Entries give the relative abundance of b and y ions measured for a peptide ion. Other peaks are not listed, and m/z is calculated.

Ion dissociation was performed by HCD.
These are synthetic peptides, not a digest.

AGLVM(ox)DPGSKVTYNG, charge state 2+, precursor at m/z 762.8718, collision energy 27
peak_mz=922.463, y=100, label=y_9; peak_mz=242.150, y=80, label=b_3; peak_mz=1184.525, y=37, label=y_11; peak_mz=341.218, y=32, label=b_4; peak_mz=603.281, y=32, label=b_6
peak_mz=1037.490, y=31, label=y_10; peak_mz=190.082, y=30, label=y_2; peak_mz=488.254, y=19, label=b_5; peak_mz=1071.550, y=17, label=b_11; peak_mz=1172.598, y=17, label=b_12
peak_mz=353.146, y=16, label=y_3; peak_mz=1335.661, y=12, label=b_13; peak_mz=586.803, y=9, label=b_12^2+; peak_mz=725.356, y=9, label=b_14^2+; peak_mz=642.300, y=8, label=y_12^2+
peak_mz=454.193, y=7, label=y_4; peak_mz=844.387, y=7, label=b_9; peak_mz=592.766, y=5, label=y_11^2+; peak_mz=668.334, y=5, label=b_13^2+; peak_mz=757.355, y=5, label=b_8
peak_mz=825.410, y=5, label=y_8; peak_mz=972.482, y=5, label=b_10; peak_mz=1283.594, y=5, label=y_12; peak_mz=681.357, y=4, label=y_6; peak_mz=698.842, y=4, label=y_13^2+
peak_mz=768.389, y=4, label=y_7; peak_mz=461.735, y=3, label=y_9^2+; peak_mz=727.353, y=3, label=y_14^2+

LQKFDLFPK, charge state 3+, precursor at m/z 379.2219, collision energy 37
peak_mz=244.166, y=100, label=y_2; peak_mz=147.113, y=28, label=y_1; peak_mz=391.234, y=11, label=y_3; peak_mz=766.413, y=5, label=y_6; peak_mz=242.150, y=4, label=b_2
peak_mz=619.345, y=4, label=y_5; peak_mz=504.318, y=2, label=y_4; peak_mz=632.340, y=2, label=b_5; peak_mz=517.313, y=1, label=b_4

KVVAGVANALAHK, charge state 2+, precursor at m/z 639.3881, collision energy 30
peak_mz=1050.605, y=100, label=y_11; peak_mz=951.537, y=91, label=y_10; peak_mz=880.500, y=68, label=y_9; peak_mz=724.410, y=36, label=y_7; peak_mz=575.341, y=34, label=y_12^2+
peak_mz=228.171, y=33, label=b_2; peak_mz=327.239, y=32, label=b_3; peak_mz=284.172, y=29, label=y_2; peak_mz=525.806, y=29, label=y_11^2+; peak_mz=994.604, y=28, label=b_11
peak_mz=1149.674, y=26, label=y_12; peak_mz=398.276, y=22, label=b_4; peak_mz=554.366, y=16, label=b_6; peak_mz=566.335, y=16, label=b_12^2+; peak_mz=653.373, y=16, label=y_6
peak_mz=355.209, y=15, label=y_3; peak_mz=147.113, y=14, label=y_1; peak_mz=823.478, y=13, label=y_8; peak_mz=923.567, y=11, label=b_10; peak_mz=1131.663, y=8, label=b_12
peak_mz=476.272, y=7, label=y_10^2+; peak_mz=739.446, y=6, label=b_8; peak_mz=455.298, y=5, label=b_5; peak_mz=468.293, y=5, label=y_4; peak_mz=625.403, y=5, label=b_7

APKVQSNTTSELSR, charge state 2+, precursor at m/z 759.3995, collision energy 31
peak_mz=1122.539, y=100, label=y_10; peak_mz=1221.607, y=72, label=y_11; peak_mz=994.480, y=70, label=y_9; peak_mz=723.881, y=68, label=y_13^2+; peak_mz=675.355, y=55, label=y_12^2+
peak_mz=396.261, y=53, label=b_4; peak_mz=297.192, y=39, label=b_3; peak_mz=907.448, y=21, label=y_8; peak_mz=169.097, y=20, label=b_2; peak_mz=1349.702, y=17, label=y_12
peak_mz=524.319, y=15, label=b_5; peak_mz=793.405, y=13, label=y_7; peak_mz=692.357, y=11, label=y_6; peak_mz=375.235, y=8, label=y_3; peak_mz=175.119, y=6, label=y_1
peak_mz=591.310, y=6, label=y_5; peak_mz=262.151, y=5, label=y_2; peak_mz=504.278, y=4, label=y_4; peak_mz=611.351, y=4, label=b_6; peak_mz=1256.648, y=4, label=b_12
peak_mz=826.442, y=3, label=b_8; peak_mz=628.828, y=2, label=b_12^2+; peak_mz=725.394, y=2, label=b_7; peak_mz=1143.564, y=1, label=b_11

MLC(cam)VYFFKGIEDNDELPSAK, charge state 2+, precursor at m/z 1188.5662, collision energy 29
peak_mz=402.235, y=100, label=y_4; peak_mz=1287.606, y=38, label=y_12; peak_mz=405.162, y=27, label=b_3; peak_mz=1415.701, y=19, label=y_13; peak_mz=1562.770, y=19, label=y_14
peak_mz=515.319, y=12, label=y_5; peak_mz=873.431, y=12, label=y_8; peak_mz=504.231, y=10, label=b_4; peak_mz=644.361, y=10, label=y_6; peak_mz=1066.504, y=10, label=y_18^2+
peak_mz=1117.501, y=10, label=y_10; peak_mz=1709.838, y=10, label=y_15; peak_mz=1974.898, y=10, label=b_16; peak_mz=218.150, y=8, label=y_2; peak_mz=667.294, y=8, label=b_5
peak_mz=931.410, y=8, label=b_15^2+; peak_mz=988.458, y=8, label=y_9; peak_mz=1872.901, y=8, label=y_16; peak_mz=708.354, y=6, label=y_13^2+; peak_mz=814.363, y=6, label=b_6
peak_mz=961.431, y=6, label=b_7; peak_mz=1146.547, y=6, label=b_9; peak_mz=1259.632, y=6, label=b_10; peak_mz=1503.701, y=6, label=b_12; peak_mz=305.182, y=4, label=y_3
peak_mz=759.388, y=4, label=y_7; peak_mz=936.954, y=4, label=y_16^2+; peak_mz=1089.526, y=4, label=b_8; peak_mz=1732.771, y=4, label=b_14; peak_mz=1861.813, y=4, label=b_15
peak_mz=986.489, y=2, label=y_17^2+

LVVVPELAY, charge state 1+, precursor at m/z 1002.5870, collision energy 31
peak_mz=312.228, y=100, label=b_3; peak_mz=592.298, y=70, label=y_5; peak_mz=213.160, y=67, label=b_2; peak_mz=366.202, y=9, label=y_3; peak_mz=182.081, y=8, label=y_1
peak_mz=411.297, y=8, label=b_4; peak_mz=691.366, y=8, label=y_6; peak_mz=253.118, y=6, label=y_2; peak_mz=495.245, y=3, label=y_4; peak_mz=750.476, y=3, label=b_7
peak_mz=637.392, y=2, label=b_6

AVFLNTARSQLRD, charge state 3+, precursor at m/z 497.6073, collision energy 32
peak_mz=660.855, y=100, label=y_11^2+; peak_mz=587.320, y=29, label=y_10^2+; peak_mz=530.778, y=27, label=y_9^2+; peak_mz=171.113, y=11, label=b_2; peak_mz=531.289, y=11, label=y_4
peak_mz=134.045, y=4, label=y_1; peak_mz=473.757, y=4, label=y_8^2+; peak_mz=710.389, y=4, label=y_12^2+; peak_mz=318.181, y=2, label=b_3; peak_mz=618.321, y=2, label=y_5

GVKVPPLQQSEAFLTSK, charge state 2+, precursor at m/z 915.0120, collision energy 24
peak_mz=1445.763, y=100, label=y_13; peak_mz=384.261, y=81, label=b_4; peak_mz=723.385, y=77, label=y_13^2+; peak_mz=285.192, y=16, label=b_3; peak_mz=772.920, y=9, label=y_14^2+
peak_mz=836.967, y=9, label=y_15^2+; peak_mz=882.457, y=7, label=y_8; peak_mz=1348.711, y=6, label=y_12; peak_mz=335.193, y=4, label=y_3; peak_mz=1544.832, y=4, label=y_14
peak_mz=234.145, y=3, label=y_2; peak_mz=481.313, y=3, label=b_5; peak_mz=147.113, y=2, label=y_1; peak_mz=747.919, y=2, label=b_14^2+; peak_mz=1010.515, y=2, label=y_9
peak_mz=1163.642, y=2, label=b_11; peak_mz=1494.832, y=2, label=b_14; peak_mz=448.277, y=1, label=y_4; peak_mz=666.382, y=1, label=y_6; peak_mz=841.959, y=1, label=b_16^2+
peak_mz=1138.574, y=1, label=y_10; peak_mz=1234.679, y=1, label=b_12

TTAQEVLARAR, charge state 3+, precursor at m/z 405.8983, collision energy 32
peak_mz=507.296, y=100, label=y_9^2+; peak_mz=471.778, y=33, label=y_8^2+; peak_mz=557.820, y=28, label=y_10^2+; peak_mz=407.748, y=14, label=y_7^2+; peak_mz=343.227, y=10, label=y_6^2+
peak_mz=203.103, y=8, label=b_2; peak_mz=586.378, y=4, label=y_5; peak_mz=814.489, y=4, label=y_7; peak_mz=473.294, y=3, label=y_4; peak_mz=685.447, y=3, label=y_6
peak_mz=246.156, y=2, label=y_2; peak_mz=293.693, y=2, label=y_5^2+

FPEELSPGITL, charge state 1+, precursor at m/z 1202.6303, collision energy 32
peak_mz=500.308, y=100, label=y_5; peak_mz=703.330, y=33, label=b_6; peak_mz=503.214, y=29, label=b_4; peak_mz=587.340, y=22, label=y_6; peak_mz=616.298, y=22, label=b_5
peak_mz=970.488, y=15, label=b_9; peak_mz=374.171, y=13, label=b_3; peak_mz=245.128, y=11, label=b_2; peak_mz=233.150, y=8, label=y_2; peak_mz=857.404, y=8, label=b_8
peak_mz=1071.536, y=4, label=b_10

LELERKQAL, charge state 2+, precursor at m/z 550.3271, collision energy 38
peak_mz=857.520, y=100, label=y_7; peak_mz=243.134, y=55, label=b_2; peak_mz=744.436, y=51, label=y_6; peak_mz=986.563, y=47, label=y_8; peak_mz=132.102, y=20, label=y_1
peak_mz=615.394, y=19, label=y_5; peak_mz=493.785, y=17, label=y_8^2+; peak_mz=429.264, y=14, label=y_7^2+; peak_mz=449.261, y=13, label=b_7^2+; peak_mz=203.139, y=12, label=y_2
peak_mz=769.457, y=11, label=b_6; peak_mz=484.780, y=9, label=b_8^2+; peak_mz=968.552, y=9, label=b_8

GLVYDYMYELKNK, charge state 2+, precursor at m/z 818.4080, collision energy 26
peak_mz=683.821, y=100, label=y_10^2+; peak_mz=1366.635, y=96, label=y_10; peak_mz=733.355, y=89, label=y_11^2+; peak_mz=270.181, y=72, label=b_3; peak_mz=1203.571, y=72, label=y_9
peak_mz=1088.544, y=62, label=y_8; peak_mz=925.481, y=41, label=y_7; peak_mz=171.113, y=40, label=b_2; peak_mz=794.441, y=38, label=y_6; peak_mz=261.156, y=28, label=y_2
peak_mz=389.251, y=27, label=y_3; peak_mz=502.335, y=26, label=y_4; peak_mz=789.897, y=17, label=y_12^2+; peak_mz=631.377, y=9, label=y_5; peak_mz=147.113, y=8, label=y_1
peak_mz=711.335, y=8, label=b_6; peak_mz=842.375, y=8, label=b_7; peak_mz=548.271, y=6, label=b_5

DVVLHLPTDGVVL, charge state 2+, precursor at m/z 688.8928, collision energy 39
peak_mz=677.398, y=100, label=b_6; peak_mz=564.314, y=94, label=b_5; peak_mz=231.170, y=47, label=y_2; peak_mz=1047.547, y=33, label=b_10; peak_mz=314.171, y=24, label=b_3
peak_mz=215.103, y=19, label=b_2; peak_mz=132.102, y=13, label=y_1; peak_mz=427.255, y=13, label=b_4; peak_mz=1146.615, y=12, label=b_11; peak_mz=990.525, y=6, label=b_9
peak_mz=875.499, y=3, label=b_8; peak_mz=774.451, y=2, label=b_7; peak_mz=524.277, y=1, label=b_10^2+